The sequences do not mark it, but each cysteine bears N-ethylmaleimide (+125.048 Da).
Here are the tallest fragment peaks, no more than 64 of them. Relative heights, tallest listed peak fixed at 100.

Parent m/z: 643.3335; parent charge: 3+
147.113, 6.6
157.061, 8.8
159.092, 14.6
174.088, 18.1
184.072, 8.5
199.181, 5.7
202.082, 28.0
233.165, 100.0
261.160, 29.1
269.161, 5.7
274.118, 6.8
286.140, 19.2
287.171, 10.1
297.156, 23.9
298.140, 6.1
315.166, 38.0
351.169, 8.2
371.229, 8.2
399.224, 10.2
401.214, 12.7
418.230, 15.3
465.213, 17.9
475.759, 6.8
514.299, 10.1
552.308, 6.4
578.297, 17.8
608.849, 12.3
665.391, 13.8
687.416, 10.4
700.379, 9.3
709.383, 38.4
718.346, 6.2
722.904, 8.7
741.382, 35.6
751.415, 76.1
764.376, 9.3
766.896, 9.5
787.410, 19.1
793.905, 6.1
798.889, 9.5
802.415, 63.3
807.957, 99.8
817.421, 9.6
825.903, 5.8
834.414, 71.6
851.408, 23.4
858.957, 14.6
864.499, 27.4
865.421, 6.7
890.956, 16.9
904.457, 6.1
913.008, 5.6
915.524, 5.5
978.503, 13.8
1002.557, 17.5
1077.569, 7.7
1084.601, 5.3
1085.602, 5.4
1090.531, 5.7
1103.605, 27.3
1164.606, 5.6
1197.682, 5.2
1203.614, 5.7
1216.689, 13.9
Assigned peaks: {"147.113": "y1", "159.092": "Imm-W", "233.165": "a2", "261.160": "b2", "287.171": "y3-CH4SO", "351.169": "y3", "401.214": "y4-CH4SO", "465.213": "y4", "514.299": "y5-CH4SO", "578.297": "y5", "700.379": "y6-CH4SO", "709.383": "y12-CH4SO++", "741.382": "y12++", "764.376": "y6", "766.896": "y13-CH4SO++", "787.410": "y7-CH4SO", "798.889": "y13++", "802.415": "y14-CH4SO++", "825.903": "y14-NH3++", "834.414": "y14++", "851.408": "y7", "858.957": "y15-CH4SO++", "865.421": "b7", "890.956": "y15++", "978.503": "b8", "1077.569": "b9", "1164.606": "b10"}
Candidates, best first:
#1 FLADFRDLVSWINGM(+15.99)K (90%)
Theoretical neutral mass: 1926.9662 Da
Precursor error: +6.5 ppm
Bonds covered: 12 of 15
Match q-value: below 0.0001
Protein match: Spectrin alpha chain (alpha-Spec, P13395)
Precursor neutral mass: 1926.979 Da
Probable co-eluting peptide: NSILGDILTSIDRLPSSK, charge 3, m/z 643.70; its peaks: b2 202.082, b3 315.166, y4 418.230, y6 687.416, y8 915.524, y9 1002.557, y10 1103.605, y11 1216.689

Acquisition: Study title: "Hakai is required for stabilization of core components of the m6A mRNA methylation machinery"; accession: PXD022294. The sample derives from Drosophila melanogaster. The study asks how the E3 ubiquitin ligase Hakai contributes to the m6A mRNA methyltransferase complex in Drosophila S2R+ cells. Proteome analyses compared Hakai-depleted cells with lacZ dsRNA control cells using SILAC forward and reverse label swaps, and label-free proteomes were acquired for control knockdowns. Conditions of this sample: strain: S2R+; material: cells; genotype: control knockdown (lacZ dsRNA). The protease used was trypsin. MS2 spectra: HCD, acquired on Q Exactive Plus.